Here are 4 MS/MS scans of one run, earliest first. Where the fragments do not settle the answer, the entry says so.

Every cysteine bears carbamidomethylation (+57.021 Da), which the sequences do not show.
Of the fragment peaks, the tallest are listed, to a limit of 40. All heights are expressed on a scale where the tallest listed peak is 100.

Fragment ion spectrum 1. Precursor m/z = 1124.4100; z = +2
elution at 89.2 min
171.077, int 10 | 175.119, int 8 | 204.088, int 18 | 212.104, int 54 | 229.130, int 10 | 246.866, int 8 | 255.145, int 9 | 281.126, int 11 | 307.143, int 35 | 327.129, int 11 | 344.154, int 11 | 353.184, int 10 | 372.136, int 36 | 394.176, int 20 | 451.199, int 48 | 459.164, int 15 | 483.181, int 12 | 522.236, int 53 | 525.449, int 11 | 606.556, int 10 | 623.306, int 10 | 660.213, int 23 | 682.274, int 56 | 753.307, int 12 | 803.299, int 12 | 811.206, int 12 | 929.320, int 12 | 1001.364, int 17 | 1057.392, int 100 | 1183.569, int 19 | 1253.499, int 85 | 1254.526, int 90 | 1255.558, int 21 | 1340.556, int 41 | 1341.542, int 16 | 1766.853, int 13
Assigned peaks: int. PN = 212.104 | y2 = 307.143 | int. DPN = 327.129 | int. PNC = 372.136 | y3 = 394.176 | y4 = 451.199 | int. PNCS = 459.164 | y5 = 522.236 | y6 = 682.274 | y7 = 753.307 | y10 = 1057.392 | y12 = 1253.499 | y13 = 1340.556
Interpretation: (+43.01)-MDPNCSCSPVGSCACAGSCK
Match probability: 0.90
Formula: C82H134N28O34S6 | Share of listed intensity explained: 60% | From protein: Metallothionein-1X (MT1X, P80297) | Observed mass: 2246.805 Da | Order not fixed by the main ion series: M1-C7, P9-V10, G11-C13, C19-K20

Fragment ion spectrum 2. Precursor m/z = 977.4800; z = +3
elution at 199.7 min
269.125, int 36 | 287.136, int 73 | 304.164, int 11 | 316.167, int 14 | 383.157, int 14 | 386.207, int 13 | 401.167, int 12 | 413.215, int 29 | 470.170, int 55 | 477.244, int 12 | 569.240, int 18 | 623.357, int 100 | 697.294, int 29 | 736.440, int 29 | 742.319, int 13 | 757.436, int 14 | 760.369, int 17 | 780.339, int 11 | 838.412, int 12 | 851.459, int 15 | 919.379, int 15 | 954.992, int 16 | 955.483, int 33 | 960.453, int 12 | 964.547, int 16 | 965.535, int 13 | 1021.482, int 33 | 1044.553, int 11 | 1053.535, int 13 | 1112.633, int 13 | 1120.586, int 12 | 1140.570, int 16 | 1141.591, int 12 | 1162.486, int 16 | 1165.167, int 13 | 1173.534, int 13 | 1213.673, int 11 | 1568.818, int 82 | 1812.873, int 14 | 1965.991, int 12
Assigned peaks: y3 = 413.215 | int. PPCD = 470.170 | int. PLHE = 477.244 | int. PPCDV = 569.240 | y5 = 623.357 | y6 = 736.440 | b7-NH3 = 742.319 | y7 = 851.459 | y16(2+) = 955.483 | y8 = 964.547 | b9 = 1021.482 | y15 = 1812.873
Interpretation: VGNCTNIVYPPCDVQ(+0.98)TFLDIPLHEK
Match probability: 0.70
Competing matches: VGNCTNIVYPPCDVQTFLDIPLHEK picked at isotope +1 (prob. 0.15)
A deamidated peptide is hard to tell from a heavier isotope of the unmodified one.
From protein: GDP-Man:Man(3)GlcNAc(2)-PP-Dol alpha-1,2-mannosyltransferase (ALG11, Q2TAA5) | Observed mass: 2929.418 Da

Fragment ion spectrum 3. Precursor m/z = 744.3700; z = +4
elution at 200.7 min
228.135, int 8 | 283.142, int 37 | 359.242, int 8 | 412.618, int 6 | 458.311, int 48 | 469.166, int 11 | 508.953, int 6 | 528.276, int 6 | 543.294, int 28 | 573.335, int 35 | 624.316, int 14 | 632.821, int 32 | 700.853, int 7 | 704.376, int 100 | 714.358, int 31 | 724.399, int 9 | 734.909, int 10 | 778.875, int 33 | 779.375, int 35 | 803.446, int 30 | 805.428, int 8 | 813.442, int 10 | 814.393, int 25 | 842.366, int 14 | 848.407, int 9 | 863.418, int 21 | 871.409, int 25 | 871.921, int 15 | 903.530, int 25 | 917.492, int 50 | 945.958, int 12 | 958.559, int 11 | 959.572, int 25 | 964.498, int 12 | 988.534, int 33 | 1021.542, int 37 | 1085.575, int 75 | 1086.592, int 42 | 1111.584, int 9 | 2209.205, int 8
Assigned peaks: int. LN = 228.135 | int. PAN = 283.142 | y3 = 359.242 | y4 = 458.311 | b4 = 469.166 | y10(2+) = 543.294 | y5 = 573.335 | b11-NH3(2+) = 624.316 | b11(2+) = 632.821 | y13-NH3(2+) = 700.853 | y6 = 704.376 | b12(2+) = 714.358 | b13(2+) = 778.875 | b13(2+) M+1 = 779.375 | y7 = 803.446 | b14(2+) = 814.393 | b15(2+) = 871.409 | y8 = 917.492 | y9 = 988.534 | y10 = 1085.575
Interpretation: GHNCPKPVLNFYEANFPANVMDVIAR picked at isotope +1
Match probability: 0.85
Formula: C133H201N37O37S2 | Share of listed intensity explained: 69% | From protein: Probable ATP-dependent RNA helicase DDX5 (DDX5, P17844) | Observed mass: 2973.451 Da (M+1 peak) | Order not fixed by the main ion series: G1-C4, P5-F11, I24-R26

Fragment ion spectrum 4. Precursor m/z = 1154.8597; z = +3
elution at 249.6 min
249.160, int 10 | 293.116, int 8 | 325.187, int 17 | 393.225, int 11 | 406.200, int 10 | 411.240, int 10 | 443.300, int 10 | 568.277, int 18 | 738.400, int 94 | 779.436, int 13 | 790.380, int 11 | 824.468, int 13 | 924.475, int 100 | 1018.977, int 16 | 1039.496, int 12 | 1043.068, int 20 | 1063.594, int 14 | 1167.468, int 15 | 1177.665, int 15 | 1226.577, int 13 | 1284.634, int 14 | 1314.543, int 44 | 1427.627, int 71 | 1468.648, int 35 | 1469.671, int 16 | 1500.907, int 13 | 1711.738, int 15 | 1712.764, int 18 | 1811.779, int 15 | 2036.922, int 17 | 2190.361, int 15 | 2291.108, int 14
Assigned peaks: int. PQV = 325.187 | y3 = 393.225 | y6 = 738.400 | b7 = 790.380 | y7 = 924.475 | y8 = 1039.496 | b10 = 1167.468 | b11 = 1314.543 | b12 = 1427.627 | y11 = 1468.648 | y13 = 1711.738
Interpretation: FGFHTVTCCGFIPQVNEWQDDWPTFFAR
Match probability: 0.90
Formula: C161H216N40O43S2 | Share of listed intensity explained: 59% | From protein: Fructosamine-3-kinase (FN3K, Q9H479) | Observed mass: 3461.557 Da | Order not fixed by the main ion series: F1-T7, C8-G10, P13-V15, N16-E17, W18-D20, P23-F25, F26-R28

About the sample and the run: Species sampled: Homo sapiens. Recorded for this sample: material: colon mucosa biopsy (sigmoid); clinical group: healthy control; method: nanoLC C18, Q Exactive Plus, positive DDA, label-free. Proteolytic enzyme: trypsin. The experiment used HCD for fragmentation.